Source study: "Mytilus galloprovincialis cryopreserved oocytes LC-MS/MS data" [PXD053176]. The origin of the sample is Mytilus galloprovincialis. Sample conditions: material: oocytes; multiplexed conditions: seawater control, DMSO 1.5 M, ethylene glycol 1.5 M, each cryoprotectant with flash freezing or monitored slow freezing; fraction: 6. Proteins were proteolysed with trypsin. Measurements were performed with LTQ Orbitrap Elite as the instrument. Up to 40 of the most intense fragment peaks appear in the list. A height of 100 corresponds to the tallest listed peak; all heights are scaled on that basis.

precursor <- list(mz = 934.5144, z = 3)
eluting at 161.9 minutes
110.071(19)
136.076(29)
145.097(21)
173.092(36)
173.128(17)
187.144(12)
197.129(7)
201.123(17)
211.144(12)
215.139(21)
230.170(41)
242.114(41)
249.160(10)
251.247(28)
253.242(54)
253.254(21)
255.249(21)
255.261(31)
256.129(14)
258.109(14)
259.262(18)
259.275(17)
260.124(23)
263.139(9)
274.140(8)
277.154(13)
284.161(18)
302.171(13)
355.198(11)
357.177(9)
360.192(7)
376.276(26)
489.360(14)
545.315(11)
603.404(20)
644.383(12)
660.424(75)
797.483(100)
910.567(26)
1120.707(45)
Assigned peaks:
y1 +K(tmt) 376.276
y2 +L 489.360
y3 +N 603.404
y4 +G 660.424
y5 +H 797.483
y6 +I 910.567
y8 +PL 1120.707
b2 +TA 173.092
b3 +S 260.124
b3-H2O 242.114
b4-H2O 355.198
a2 145.097
int. SL-CO 173.128
int. LT-CO 187.144
int. LT-H2O 197.129
int. SL 201.123
int. PL 211.144
int. LT 215.139
int. YL-CO 249.160
int. SSV-H2O 256.129
int. VY 263.139
int. SSV 274.140
int. YL 277.154
int. SLT-H2O 284.161
int. SLT 302.171
imm. H 110.071
imm. Y 136.076
intact tag 230.170
Likeliest peptide: TASLTSSVYLTLSENNPLIHGNLK(tmt)
Probability: 90%
Modifications: a TMT 6/10/11-plex tag on K24 | Precursor error: +1.4 ppm | Share of listed intensity explained: 74% | Backbone bonds with an ion: 9 of 23 | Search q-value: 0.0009 | From protein: VWFD domain-containing protein (MGAL_10B092382A, A0A8B6HNF8) | Observed mass: 2800.521 Da | Residues the ladder does not order: T1-A2, L4-N16, P17-L18